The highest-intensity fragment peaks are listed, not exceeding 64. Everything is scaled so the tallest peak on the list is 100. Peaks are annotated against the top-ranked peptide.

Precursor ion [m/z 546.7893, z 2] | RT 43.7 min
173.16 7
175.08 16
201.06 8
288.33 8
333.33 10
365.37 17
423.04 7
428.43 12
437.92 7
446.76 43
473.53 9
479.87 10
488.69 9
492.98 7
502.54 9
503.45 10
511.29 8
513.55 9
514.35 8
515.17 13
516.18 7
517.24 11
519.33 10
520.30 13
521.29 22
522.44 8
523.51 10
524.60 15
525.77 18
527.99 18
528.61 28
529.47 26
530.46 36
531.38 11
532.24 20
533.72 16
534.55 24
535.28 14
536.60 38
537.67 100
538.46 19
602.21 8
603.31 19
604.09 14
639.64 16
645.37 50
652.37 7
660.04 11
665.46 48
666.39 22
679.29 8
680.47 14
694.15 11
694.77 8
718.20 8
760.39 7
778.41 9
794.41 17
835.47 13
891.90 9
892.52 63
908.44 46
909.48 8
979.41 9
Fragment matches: [(175.08, "y1 +R"), (288.33, "y2 +L"), (536.60, "y4 +M(+15.99)T"), (665.46, "y5 +E"), (333.33, "y5(2+)"), (778.41, "y6 +L"), (835.47, "y7 +G"), (892.52, "y8 +G"), (446.76, "y8(2+)"), (503.45, "y9(2+) +L"), (201.06, "b2 +SL"), (428.43, "b5 +GGL"), (519.33, "y4-17"), (760.39, "y6-18"), (437.92, "y8-18(2+)"), (173.16, "a2"), (537.67, "parent-18(2+)"), (666.39, "y5 iso1")]
Putative peptide: SLGGLEM(+15.99)TLR 0.99
Molecular formula: C45H81N13O16S
Calculated monoisotopic mass: 1091.5645 Da
Precursor mass error: -0.4 ppm
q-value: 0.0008
Neutral mass: 1091.564 Da

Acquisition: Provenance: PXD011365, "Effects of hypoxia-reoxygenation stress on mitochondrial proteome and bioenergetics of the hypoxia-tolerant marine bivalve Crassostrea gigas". Sample from Magallana gigas. The sample: material: gill mitochondria. Digestion protease: trypsin. The method of fragmentation was CID. Fragment m/z values are accurate only to about 0.5.